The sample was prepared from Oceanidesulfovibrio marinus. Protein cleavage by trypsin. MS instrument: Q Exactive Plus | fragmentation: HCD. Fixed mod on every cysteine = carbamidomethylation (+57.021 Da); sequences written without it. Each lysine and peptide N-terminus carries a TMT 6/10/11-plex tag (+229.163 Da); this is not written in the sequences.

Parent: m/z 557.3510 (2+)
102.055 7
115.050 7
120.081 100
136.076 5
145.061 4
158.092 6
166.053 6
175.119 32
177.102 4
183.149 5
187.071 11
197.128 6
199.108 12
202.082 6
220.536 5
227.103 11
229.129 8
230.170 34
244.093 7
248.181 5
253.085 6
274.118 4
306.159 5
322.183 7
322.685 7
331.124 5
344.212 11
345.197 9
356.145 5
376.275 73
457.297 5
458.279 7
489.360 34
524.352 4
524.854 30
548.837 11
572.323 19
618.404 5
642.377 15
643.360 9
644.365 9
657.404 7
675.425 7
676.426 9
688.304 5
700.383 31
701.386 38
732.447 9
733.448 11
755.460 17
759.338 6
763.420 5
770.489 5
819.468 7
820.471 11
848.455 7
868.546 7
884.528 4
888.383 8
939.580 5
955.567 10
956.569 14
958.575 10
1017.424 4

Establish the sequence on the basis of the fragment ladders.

The precursor m/z of 557.3510 at charge 2+ translates to a neutral mass of 1112.687 Da.

With water plus a proton (19.018) as the starting point, the y ladder from the C-terminus reads:
y1 175.119: +156.101 = R
y ion 657.404: +482.285 = an unresolved gap
y ion 770.489: +113.085 = L/I
The last y ion falls 343.21 short of MH+, which corresponds to N with the terminal +229.16

b fragments, read from the N-terminus, starting with one proton (1.007):
b1 344.212: +343.205 = N with the terminal +229.16
b2 457.297: +113.085 = L/I
b4 642.377: +185.080 = maybe A + N, or G + Q; order not shown
b5 755.460: +113.083 = L/I
b6 868.546: +113.086 = L/I
b7 939.580: +71.034 = A
Remainder from the last b ion to MH+ minus water: 156.10 = R

Partial sequence: NL{185.080}LLAR. Leu and Ile weigh the same, so both are written L.

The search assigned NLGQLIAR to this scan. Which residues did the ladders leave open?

185.080 Da is GQ, whose residues add up to 185.080.
Its calculated mass is 1112.687 Da, and the precursor gives 1112.687.

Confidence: confident
Fragment assignments: 158.092 [y1-NH3], 175.119 [y1], 229.129 [y2-NH3], 230.170 [tag ion], 344.212 [b1], 457.297 [b2], 548.837 [precursor-NH3²⁺], 642.377 [b4], 657.404 [y6], 755.460 [b5], 770.489 [y7], 868.546 [b6], 939.580 [b7]
Probably mixed in: DINAGFSGGEIK/3 at m/z 555.98, with 376.275 [y1], 458.279 [b2], 489.360 [y2], 572.323 [b3], 618.404 [y3], 643.360 [b4], 675.425 [y4], 700.383 [b5], 732.447 [y5]